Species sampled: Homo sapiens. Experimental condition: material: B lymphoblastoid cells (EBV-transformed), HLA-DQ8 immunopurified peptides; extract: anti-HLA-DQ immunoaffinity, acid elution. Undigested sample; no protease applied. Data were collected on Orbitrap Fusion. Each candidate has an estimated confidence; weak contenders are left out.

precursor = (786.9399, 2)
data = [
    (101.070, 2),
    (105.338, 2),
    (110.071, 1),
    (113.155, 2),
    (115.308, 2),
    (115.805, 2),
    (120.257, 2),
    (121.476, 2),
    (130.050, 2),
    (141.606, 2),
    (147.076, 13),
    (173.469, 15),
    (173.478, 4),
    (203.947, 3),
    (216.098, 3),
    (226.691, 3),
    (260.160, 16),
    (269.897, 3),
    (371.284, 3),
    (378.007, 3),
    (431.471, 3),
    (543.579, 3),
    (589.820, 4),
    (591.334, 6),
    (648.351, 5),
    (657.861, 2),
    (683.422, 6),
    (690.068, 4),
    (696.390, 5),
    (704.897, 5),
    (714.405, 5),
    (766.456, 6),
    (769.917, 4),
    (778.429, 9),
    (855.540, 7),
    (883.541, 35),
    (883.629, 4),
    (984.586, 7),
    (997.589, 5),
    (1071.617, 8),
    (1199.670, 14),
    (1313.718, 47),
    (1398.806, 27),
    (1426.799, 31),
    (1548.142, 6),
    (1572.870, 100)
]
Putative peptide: GRLDKLTVTSQNLQ
Probability correct: 0.99
PTMs: none
Formula: C66H117N21O23
Monoisotopic mass: 1571.8631 Da
Mass error: +1.4 ppm
Intensity explained: 79%
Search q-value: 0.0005
Source protein: HLA class II histocompatibility antigen gamma chain (CD74, P04233)
Residues: 76-89
Species: Homo sapiens
Order not shown by the fragments: G1-L6, T7-V8
Ions assigned: p = 1572.870, b12 = 1313.718, b8 = 883.541, b13 = 1426.799, a13 = 1398.806, y2 = 260.160, b11 = 1199.670, y1 = 147.076, p-NH3 2+ = 778.429, b10 = 1071.617, a8 = 855.540, b9 = 984.586, b7-H2O = 766.456, b6 = 683.422, b11-H2O 2+ = 591.334, b13-H2O 2+ = 704.897, b12-H2O 2+ = 648.351, int. SQ = 216.098, y1-NH3 = 130.050, Q immonium = 101.070